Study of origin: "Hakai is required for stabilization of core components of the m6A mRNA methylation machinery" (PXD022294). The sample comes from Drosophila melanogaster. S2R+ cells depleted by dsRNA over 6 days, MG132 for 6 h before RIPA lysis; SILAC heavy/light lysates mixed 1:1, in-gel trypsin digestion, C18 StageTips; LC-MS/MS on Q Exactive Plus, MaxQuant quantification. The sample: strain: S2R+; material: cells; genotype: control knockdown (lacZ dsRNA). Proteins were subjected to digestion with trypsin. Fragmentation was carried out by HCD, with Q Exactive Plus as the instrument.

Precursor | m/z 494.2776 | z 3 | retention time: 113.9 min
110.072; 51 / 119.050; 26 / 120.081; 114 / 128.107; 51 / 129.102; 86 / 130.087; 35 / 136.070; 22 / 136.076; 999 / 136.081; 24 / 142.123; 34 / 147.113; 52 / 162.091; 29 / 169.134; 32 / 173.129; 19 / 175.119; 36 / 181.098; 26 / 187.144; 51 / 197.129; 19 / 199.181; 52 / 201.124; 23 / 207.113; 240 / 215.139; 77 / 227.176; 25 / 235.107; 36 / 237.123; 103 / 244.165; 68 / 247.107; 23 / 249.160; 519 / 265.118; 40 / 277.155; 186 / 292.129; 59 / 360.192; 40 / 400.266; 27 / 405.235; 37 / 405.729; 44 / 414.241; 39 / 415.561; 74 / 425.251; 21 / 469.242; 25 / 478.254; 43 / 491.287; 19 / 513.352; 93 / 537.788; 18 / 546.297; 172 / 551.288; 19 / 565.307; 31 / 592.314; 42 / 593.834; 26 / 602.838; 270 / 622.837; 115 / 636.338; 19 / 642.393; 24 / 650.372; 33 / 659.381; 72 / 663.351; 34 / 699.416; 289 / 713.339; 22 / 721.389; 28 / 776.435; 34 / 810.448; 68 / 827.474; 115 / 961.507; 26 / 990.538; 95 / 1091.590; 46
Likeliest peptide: YLLTYQGELRPK
Confidence: 0.99
Molecular formula: C69H109N17O19
Theoretical neutral mass: 1479.8086 Da
Mass error: +1.6 ppm
Bonds covered: 11 of 11
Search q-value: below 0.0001
Organism: Drosophila melanogaster
Neutral mass: 1479.811 Da
Residues whose order the peaks leave open: none
Peaks accounted for:
147.11  y1
244.17  y2
400.27  y3
513.35  y4
642.39  y5
699.42  y6
827.47  y7
414.24  y7++
990.54  y8
1091.59  y9
546.30  y9++
602.84  y10++
659.38  y11++
277.16  b2
491.29  b4
129.10  y1-H2O
130.09  y1-NH3
810.45  y7-NH3
405.24  y7-H2O++
405.73  y7-NH3++
537.79  y9-NH3++
593.83  y10-H2O++
650.37  y11-H2O++
636.34  b5-H2O
249.16  a2
187.14  int(LT-CO)
197.13  int(LT-H2O)
199.18  int(LL-CO)
215.14  int(LT)
227.18  int(LL)
237.12  int(TY-CO)
247.11  int(TY-H2O)
265.12  int(TY)
292.13  int(YQ)
136.08  Y immonium